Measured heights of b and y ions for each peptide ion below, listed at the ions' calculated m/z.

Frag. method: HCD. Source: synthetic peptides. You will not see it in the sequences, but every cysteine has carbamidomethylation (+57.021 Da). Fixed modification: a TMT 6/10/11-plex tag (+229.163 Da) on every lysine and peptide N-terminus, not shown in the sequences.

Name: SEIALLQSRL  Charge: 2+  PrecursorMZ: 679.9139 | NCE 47
132.102; 3 y1
288.203; 7 y2
317.202; 26 b1
375.235; 6 y3
446.245; 77 b2
503.294; 10 y4
559.329; 54 b3
614.367; 2 b9²⁺
616.378; 7 y5
630.366; 100 b4
729.462; 2 y6
743.450; 36 b5
800.499; 12 y7
856.534; 6 b6
913.583; 4 y8
984.593; 1 b7
1042.625; 1 y9

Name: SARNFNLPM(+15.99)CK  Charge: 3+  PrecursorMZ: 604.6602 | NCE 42
268.657; 2 y2²⁺
272.674; 19 b3²⁺
317.202; 11 b1
329.695; 15 b4²⁺
342.175; 3 y3²⁺
376.276; 68 y1
388.239; 14 b2
390.701; 10 y4²⁺
403.230; 10 b5²⁺
460.251; 100 b6²⁺
516.793; 24 b7²⁺
536.306; 60 y2
565.319; 17 b8²⁺
658.383; 4 b4
683.342; 4 y3
780.395; 5 y4
805.452; 4 b5
919.495; 21 b6
1032.579; 9 b7

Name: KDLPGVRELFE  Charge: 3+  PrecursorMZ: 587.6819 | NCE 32
148.060; 4 y1
294.218; 3 b1²⁺
295.129; 7 y2
351.731; 100 b2²⁺
408.273; 30 b3²⁺
456.800; 2 b4²⁺
473.753; 3 y8²⁺
485.310; 4 b5²⁺
534.845; 5 b6²⁺
702.455; 2 b2
733.958; 2 b9²⁺
807.493; 2 b10²⁺
815.539; 1 b3
849.446; 2 y7
946.499; 17 y8
1059.583; 13 y9
1174.610; 1 y10

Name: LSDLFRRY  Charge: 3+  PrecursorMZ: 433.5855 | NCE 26
338.182; 1 y2
343.254; 2 b1
377.722; 100 y5²⁺
430.286; 3 b2
435.235; 1 y6²⁺
478.751; 1 y7²⁺
481.287; 2 b6²⁺
545.313; 62 b3
641.352; 5 y4
658.397; 4 b4